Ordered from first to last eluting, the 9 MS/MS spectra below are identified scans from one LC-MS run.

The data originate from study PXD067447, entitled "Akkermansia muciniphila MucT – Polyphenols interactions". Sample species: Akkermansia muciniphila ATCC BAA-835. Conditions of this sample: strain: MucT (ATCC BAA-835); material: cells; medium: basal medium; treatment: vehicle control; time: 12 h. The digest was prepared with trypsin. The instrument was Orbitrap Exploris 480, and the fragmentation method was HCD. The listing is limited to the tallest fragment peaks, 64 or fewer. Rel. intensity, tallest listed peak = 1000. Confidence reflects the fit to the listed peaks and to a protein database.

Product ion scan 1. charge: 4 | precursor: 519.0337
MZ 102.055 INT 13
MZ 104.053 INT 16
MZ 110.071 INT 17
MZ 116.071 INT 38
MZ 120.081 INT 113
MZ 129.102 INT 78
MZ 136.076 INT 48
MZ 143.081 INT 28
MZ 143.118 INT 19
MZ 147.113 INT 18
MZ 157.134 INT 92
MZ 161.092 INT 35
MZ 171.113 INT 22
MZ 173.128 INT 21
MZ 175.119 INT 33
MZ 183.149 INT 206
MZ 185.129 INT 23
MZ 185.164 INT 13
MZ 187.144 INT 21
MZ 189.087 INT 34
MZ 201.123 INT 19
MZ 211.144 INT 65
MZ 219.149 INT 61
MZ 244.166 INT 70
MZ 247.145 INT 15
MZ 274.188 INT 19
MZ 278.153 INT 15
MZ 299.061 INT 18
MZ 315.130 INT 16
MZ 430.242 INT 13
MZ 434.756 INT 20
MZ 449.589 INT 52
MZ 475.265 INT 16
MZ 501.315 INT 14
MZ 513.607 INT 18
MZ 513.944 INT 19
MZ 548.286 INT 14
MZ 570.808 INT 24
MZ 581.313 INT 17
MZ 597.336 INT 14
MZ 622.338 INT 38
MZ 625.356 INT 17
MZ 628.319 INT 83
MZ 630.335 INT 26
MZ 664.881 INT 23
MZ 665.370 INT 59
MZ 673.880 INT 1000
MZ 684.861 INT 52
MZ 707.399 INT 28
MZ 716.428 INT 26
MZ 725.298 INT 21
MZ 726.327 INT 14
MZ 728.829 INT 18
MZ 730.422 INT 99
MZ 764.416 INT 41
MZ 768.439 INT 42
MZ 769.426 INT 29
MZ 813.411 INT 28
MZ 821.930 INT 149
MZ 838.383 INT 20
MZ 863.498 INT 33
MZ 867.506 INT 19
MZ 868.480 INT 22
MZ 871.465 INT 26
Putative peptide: AIFVDNGLLRKNEAEEVR, probability 90%
Elemental formula: C90H149N27O29; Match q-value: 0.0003; Taxon: Akkermansia muciniphila
Interpreted peaks:
821.930 y14^2+
120.081 F immonium
157.134 a2
764.416 y13^2+
622.338 y10^2+
175.119 y1
707.399 y12^2+
813.411 b8-NH3
630.335 y16^3+
871.465 y15^2+
185.129 b2
274.188 y2
581.313 y15^3+
548.286 y14^3+
102.055 E immonium

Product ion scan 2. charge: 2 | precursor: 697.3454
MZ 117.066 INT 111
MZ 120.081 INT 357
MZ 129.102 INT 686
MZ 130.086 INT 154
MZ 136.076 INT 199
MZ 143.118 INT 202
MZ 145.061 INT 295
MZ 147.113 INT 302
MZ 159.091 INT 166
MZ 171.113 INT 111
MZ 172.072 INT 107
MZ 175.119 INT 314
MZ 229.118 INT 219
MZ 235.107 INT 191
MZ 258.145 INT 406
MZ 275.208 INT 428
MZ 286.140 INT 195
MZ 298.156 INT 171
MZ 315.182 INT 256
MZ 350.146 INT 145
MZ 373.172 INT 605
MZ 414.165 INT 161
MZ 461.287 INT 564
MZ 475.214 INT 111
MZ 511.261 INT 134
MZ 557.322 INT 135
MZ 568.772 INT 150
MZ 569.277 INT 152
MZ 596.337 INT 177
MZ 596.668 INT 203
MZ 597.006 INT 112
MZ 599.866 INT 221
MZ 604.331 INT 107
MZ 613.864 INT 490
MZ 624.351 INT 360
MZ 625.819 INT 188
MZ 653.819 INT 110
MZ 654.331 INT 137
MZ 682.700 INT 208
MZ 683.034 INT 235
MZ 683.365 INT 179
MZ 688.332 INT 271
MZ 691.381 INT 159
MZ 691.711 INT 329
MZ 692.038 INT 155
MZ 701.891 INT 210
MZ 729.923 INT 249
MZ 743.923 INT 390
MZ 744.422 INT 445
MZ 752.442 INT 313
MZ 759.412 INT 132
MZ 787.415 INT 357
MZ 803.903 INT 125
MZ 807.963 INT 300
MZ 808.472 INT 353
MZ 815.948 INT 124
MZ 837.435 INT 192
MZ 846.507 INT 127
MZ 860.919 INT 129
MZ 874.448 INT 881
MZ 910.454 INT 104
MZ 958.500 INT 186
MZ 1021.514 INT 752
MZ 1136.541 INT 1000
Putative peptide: SGLDFSYYWKK, probability 99%
Elemental formula: C68H92N14O18; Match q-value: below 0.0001; Taxon: Akkermansia muciniphila
Interpreted peaks:
1136.541 y8
874.448 y6
1021.514 y7
129.102 y1-H2O
373.172 b4
461.287 y3
275.208 y2
258.145 b3
624.351 y4
120.081 F immonium
787.415 y5
147.113 y1
145.061 b2
688.332 precursor-H2O^2+
315.182 WK internal
229.118 LD internal
143.118 GL-CO internal
136.076 Y immonium
286.140 GLD internal
235.107 FS internal
159.091 W immonium
414.165 SYY internal
130.086 y1-NH3
569.277 y8^2+ isotope
568.772 y8^2+
511.261 y7^2+
171.113 GL internal
117.066 a2

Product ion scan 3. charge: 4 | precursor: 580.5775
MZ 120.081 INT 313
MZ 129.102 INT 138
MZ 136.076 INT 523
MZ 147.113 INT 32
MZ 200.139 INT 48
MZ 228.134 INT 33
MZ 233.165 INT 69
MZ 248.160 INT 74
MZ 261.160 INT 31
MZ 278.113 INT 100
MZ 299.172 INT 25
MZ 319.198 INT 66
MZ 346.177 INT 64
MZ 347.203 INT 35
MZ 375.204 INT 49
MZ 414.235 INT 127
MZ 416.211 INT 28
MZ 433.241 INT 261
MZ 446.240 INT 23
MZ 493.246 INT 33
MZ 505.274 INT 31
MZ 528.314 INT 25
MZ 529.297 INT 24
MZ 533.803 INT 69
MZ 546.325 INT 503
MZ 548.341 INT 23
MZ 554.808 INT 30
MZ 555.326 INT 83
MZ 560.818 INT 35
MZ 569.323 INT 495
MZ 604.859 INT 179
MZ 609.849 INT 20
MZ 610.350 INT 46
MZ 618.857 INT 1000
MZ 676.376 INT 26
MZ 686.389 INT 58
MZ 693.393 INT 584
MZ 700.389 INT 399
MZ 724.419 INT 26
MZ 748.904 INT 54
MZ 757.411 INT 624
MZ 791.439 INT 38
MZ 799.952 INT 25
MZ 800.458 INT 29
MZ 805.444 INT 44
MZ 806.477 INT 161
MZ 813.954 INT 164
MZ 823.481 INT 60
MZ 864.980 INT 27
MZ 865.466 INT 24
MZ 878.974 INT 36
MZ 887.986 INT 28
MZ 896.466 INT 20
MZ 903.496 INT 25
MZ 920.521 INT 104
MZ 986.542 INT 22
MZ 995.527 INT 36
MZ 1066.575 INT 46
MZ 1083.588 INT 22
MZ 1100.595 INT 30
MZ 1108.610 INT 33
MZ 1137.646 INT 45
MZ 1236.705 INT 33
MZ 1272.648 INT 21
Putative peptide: KLGDKRPAAEAVYNLFINATK, probability 99%
Elemental formula: C105H171N29O30; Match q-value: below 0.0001; Taxon: Akkermansia muciniphila
Interpreted peaks:
618.857 b12^2+
757.411 b14^2+
693.393 y6
136.076 Y immonium
546.325 y5
569.323 b11^2+
700.389 b13^2+
120.081 F immonium
433.241 y4
813.954 b15^2+
806.477 y7
129.102 y1-H2O
414.235 b4
920.521 y8
278.113 YN internal
248.160 y2
233.165 LF-CO internal
533.803 b10^2+
319.198 y3
748.904 b14-NH3^2+
375.204 NLF internal
200.139 NL-CO internal
610.350 b12-NH3^2+
1137.646 b11
805.444 b15-NH3^2+
878.974 b16-NH3^2+
347.203 y6^2+
228.134 NL internal
1236.705 b12
147.113 y1
261.160 LF internal
505.274 b14^3+
416.211 y4-NH3
528.314 y5-H2O
299.172 INA internal
903.496 y8-NH3
529.297 y5-NH3
446.240 FINA internal
1083.588 y9
609.849 b12-H2O^2+

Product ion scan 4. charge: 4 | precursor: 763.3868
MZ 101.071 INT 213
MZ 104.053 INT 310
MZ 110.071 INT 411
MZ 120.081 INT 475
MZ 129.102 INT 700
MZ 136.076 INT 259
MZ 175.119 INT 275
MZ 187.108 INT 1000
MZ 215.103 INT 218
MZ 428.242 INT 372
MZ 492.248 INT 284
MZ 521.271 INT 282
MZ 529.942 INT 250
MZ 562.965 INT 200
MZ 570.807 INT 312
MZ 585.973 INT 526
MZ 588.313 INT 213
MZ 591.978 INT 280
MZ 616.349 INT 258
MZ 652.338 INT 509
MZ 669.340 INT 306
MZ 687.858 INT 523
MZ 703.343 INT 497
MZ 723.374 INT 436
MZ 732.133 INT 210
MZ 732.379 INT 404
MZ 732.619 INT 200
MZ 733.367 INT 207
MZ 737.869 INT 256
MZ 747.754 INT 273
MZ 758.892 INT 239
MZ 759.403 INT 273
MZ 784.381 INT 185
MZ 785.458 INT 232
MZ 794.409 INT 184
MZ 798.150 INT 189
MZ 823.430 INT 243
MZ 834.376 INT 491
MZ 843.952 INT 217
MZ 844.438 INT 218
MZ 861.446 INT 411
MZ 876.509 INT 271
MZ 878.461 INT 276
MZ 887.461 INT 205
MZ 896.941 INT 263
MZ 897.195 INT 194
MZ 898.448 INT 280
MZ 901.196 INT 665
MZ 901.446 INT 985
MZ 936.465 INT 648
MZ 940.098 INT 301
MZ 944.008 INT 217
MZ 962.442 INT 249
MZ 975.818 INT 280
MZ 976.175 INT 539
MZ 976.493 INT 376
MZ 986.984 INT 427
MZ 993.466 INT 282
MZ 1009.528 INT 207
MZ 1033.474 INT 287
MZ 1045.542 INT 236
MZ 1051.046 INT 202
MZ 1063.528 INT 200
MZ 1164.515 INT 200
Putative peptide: GVKGNRENWPGAAHLVSIMAQMDDNIAR, probability 90%
Elemental formula: C129H208N42O40S2; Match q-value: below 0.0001; Taxon: Akkermansia muciniphila
Interpreted peaks:
129.102 a2
703.343 y6
834.376 y7
110.071 H immonium
104.053 M immonium
669.340 b13^2+
1033.474 y9
492.248 b14^3+
521.271 b9^2+
591.978 b17^3+
878.461 b17-H2O^2+
175.119 y1
737.869 b14^2+
529.942 b15^3+
962.442 y8
843.952 b16^2+
944.008 b18^2+
101.071 Q immonium
588.313 y5
1009.528 b19^2+
887.461 b17^2+
562.965 b16^3+
1164.515 y10
794.409 b15^2+

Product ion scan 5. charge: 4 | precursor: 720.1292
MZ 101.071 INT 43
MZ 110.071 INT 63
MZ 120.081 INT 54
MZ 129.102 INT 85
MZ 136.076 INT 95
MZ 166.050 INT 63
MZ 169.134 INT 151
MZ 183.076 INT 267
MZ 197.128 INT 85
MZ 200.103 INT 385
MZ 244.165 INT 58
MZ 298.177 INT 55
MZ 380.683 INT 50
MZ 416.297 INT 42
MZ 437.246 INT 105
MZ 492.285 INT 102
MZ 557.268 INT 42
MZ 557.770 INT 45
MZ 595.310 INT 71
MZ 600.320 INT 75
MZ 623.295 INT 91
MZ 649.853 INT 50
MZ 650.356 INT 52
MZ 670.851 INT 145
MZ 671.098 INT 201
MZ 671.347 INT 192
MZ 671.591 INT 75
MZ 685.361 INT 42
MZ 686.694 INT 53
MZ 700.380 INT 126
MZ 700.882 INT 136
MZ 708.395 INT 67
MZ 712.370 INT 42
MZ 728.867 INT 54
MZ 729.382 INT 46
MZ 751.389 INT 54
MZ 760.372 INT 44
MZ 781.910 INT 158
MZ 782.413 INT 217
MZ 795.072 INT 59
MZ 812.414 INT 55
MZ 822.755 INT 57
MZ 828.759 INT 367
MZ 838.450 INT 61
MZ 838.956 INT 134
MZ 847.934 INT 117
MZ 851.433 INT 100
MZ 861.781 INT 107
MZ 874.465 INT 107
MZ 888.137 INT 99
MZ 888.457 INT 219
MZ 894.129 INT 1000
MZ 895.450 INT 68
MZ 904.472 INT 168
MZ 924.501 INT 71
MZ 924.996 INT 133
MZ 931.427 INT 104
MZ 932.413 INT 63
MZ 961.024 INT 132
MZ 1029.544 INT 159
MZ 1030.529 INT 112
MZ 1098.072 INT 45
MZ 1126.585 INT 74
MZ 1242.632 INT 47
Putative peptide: LAEKGDMDAVTALYTVTDLPEAELRR, probability 90%
Elemental formula: C124H205N33O43S; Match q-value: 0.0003; Taxon: Akkermansia muciniphila
Interpreted peaks:
782.413 y13^2+ isotope
781.910 y13^2+
700.882 y12^2+ isotope
924.996 y16^2+ isotope
700.380 y12^2+
931.427 b9
492.285 y8^2+
136.076 Y immonium
600.320 y10^2+
924.501 y16^2+
838.450 y14^2+
650.356 y11^2+ isotope
649.853 y11^2+
557.770 b11-H2O^2+ isotope
557.268 b11-H2O^2+

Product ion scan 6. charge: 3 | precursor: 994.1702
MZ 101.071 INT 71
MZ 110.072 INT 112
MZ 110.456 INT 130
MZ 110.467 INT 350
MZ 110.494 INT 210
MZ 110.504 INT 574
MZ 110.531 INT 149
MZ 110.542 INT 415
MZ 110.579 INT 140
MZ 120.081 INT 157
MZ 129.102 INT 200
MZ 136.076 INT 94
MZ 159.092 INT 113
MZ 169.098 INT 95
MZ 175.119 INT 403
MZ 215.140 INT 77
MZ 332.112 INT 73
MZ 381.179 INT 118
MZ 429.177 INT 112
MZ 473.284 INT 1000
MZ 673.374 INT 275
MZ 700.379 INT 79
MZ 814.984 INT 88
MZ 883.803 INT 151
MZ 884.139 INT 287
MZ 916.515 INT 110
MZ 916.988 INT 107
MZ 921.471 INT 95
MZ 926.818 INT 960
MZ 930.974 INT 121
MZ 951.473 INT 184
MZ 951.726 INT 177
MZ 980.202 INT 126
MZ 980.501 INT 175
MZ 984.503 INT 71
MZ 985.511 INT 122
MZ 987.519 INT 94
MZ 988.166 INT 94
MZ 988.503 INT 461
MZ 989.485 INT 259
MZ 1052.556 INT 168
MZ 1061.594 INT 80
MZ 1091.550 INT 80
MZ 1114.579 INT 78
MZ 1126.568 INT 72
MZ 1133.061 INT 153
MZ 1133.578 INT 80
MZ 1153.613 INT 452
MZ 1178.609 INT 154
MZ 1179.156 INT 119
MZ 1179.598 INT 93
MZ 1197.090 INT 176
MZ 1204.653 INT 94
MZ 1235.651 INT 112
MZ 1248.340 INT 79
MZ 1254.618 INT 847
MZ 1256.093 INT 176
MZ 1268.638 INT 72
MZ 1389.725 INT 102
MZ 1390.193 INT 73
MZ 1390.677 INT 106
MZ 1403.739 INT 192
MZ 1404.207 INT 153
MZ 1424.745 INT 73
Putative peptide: SDEYINRELSWLEFNQRVLDQAVR, probability 90%
Elemental formula: C131H202N38O42; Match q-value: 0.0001; Taxon: Akkermansia muciniphila
Interpreted peaks:
473.284 y4
926.818 y22^3+
1254.618 b20^2+
988.503 precursor-NH3^3+
175.119 y1
884.139 y21^3+ isotope
673.374 y11^2+
1197.090 b19^2+
120.081 F immonium
1178.609 y19-NH3^2+
883.803 y21^3+
930.974 y15^2+
159.092 W immonium
1389.725 y22^2+
136.076 Y immonium
988.166 precursor-H2O^3+
987.519 y16^2+
332.112 b3
101.071 Q immonium

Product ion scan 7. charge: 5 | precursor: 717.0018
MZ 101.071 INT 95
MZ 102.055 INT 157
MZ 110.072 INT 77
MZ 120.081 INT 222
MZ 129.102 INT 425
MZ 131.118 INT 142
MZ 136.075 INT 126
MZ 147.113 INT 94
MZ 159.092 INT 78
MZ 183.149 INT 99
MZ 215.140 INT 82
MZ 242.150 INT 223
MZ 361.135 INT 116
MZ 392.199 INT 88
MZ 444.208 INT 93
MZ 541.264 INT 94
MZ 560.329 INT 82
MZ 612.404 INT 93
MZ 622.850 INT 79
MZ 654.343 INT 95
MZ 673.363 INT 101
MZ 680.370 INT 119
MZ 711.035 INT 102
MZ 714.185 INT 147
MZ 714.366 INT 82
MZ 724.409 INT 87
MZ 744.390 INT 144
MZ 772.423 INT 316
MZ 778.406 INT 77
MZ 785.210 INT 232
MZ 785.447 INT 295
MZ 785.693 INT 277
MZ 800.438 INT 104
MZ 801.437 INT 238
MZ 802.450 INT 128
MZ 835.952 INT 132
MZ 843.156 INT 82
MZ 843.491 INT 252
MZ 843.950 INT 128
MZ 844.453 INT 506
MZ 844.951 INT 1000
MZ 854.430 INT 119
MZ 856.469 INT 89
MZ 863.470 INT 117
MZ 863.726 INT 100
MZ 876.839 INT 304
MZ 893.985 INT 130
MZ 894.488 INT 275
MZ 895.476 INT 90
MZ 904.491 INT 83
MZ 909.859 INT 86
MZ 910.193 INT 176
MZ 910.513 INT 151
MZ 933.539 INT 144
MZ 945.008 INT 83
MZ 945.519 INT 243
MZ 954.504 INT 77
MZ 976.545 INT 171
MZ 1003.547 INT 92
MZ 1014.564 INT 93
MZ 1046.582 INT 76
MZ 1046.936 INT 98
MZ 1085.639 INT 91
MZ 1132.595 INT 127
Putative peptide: IQSDPLEAVTAIMRLKTAVPSVKEFDEPLAALK, probability 90%
Elemental formula: C161H270N40O49S; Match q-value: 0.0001; Taxon: Akkermansia muciniphila
Interpreted peaks:
129.102 y1-H2O
772.423 y14^2+
876.839 y24^3+
242.150 b2
120.081 F immonium
910.193 y25^3+ isotope
976.545 y27^3+
102.055 E immonium
933.539 y26^3+
1132.595 y10
680.370 y12^2+
854.430 b8
654.343 b6
101.071 Q immonium
147.113 y1
541.264 b5
444.208 b4
612.404 y6
1003.547 y9
856.469 y8
909.859 y25^3+
843.156 y23^3+
1046.582 y29^3+

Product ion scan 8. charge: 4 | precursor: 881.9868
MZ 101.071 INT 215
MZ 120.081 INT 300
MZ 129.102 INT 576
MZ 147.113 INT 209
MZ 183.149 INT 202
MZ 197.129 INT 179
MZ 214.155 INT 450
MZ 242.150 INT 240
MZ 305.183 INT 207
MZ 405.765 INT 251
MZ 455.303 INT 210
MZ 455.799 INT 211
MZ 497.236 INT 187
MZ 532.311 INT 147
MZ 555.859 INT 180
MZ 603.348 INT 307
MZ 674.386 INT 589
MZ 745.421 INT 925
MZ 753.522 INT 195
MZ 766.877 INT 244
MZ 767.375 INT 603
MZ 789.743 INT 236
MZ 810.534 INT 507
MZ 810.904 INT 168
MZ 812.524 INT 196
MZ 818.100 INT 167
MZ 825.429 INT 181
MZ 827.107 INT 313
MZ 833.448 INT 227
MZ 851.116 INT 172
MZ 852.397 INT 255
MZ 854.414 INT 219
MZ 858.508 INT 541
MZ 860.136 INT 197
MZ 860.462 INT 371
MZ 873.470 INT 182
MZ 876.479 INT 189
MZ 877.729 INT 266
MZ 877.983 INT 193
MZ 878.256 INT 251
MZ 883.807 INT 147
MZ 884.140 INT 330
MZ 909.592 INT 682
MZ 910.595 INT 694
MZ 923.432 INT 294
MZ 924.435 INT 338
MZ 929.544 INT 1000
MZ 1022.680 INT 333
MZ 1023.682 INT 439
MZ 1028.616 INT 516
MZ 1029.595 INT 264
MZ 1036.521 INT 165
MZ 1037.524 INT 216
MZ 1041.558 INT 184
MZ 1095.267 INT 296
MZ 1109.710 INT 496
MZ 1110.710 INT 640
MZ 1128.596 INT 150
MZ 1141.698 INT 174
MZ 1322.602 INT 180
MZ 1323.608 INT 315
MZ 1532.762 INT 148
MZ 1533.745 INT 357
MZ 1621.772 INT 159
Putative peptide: QLAELEQQKEREALKEQFGQLVALAAAQVTGK, probability 90%
Elemental formula: C154H258N44O50; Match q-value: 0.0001; Taxon: Akkermansia muciniphila
Interpreted peaks:
929.544 y10
745.421 y8
674.386 y7
129.102 y1-H2O
858.508 y9
1028.616 y11
214.155 a2
603.348 y6
120.081 F immonium
1095.267 y30^3+
877.729 precursor-NH3^4+
242.150 b2
101.071 a1
147.113 y1
305.183 y3
877.983 precursor-NH3^4+ isotope
825.429 b14-NH3^2+
1141.698 y12
1128.596 b19^2+
532.311 y5

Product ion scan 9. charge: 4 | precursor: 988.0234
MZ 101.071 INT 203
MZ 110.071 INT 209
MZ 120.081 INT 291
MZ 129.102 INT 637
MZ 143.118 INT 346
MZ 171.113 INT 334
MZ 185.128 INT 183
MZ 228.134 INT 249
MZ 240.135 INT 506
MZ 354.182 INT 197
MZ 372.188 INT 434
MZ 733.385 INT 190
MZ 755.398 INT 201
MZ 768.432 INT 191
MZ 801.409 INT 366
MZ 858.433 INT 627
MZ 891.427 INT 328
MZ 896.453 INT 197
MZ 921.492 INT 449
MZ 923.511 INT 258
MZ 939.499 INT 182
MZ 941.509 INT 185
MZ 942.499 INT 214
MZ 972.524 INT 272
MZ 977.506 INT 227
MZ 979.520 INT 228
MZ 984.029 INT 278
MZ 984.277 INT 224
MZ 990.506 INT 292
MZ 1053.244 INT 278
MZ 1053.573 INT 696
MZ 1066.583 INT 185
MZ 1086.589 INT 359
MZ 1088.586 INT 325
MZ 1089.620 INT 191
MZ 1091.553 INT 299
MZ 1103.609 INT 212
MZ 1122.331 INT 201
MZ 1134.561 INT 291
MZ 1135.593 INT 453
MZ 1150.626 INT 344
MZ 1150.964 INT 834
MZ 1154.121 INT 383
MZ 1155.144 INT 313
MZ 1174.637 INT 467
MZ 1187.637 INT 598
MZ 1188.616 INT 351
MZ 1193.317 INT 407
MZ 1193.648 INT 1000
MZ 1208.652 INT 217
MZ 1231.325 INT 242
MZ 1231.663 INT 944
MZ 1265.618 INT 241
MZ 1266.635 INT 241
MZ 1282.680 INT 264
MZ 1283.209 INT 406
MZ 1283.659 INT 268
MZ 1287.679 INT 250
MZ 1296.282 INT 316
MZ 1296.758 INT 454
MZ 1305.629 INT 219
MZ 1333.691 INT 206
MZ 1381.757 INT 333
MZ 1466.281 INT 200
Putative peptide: GSLNGASFRVPTPTGSLTDFVAVLKKDVTVEEVNAAMK, probability 90%
Elemental formula: C174H286N46O56S; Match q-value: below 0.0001; Taxon: Akkermansia muciniphila
Interpreted peaks:
1193.648 y34^3+ isotope
1231.663 y35^3+ isotope
1150.964 y32^3+ isotope
129.102 y1-H2O
1187.637 b12
240.135 b3-H2O
921.492 y26^3+
372.188 b4
1193.317 y34^3+
1154.121 y21^2+
1086.589 b11
1150.626 y32^3+
1381.757 y26^2+
891.427 y8
1088.586 b22^2+
1091.553 y10
990.506 y9
120.081 F immonium
1282.680 y24^2+
1231.325 y35^3+
1266.635 b13-H2O
1305.629 y12
1103.609 y20^2+
354.182 b4-H2O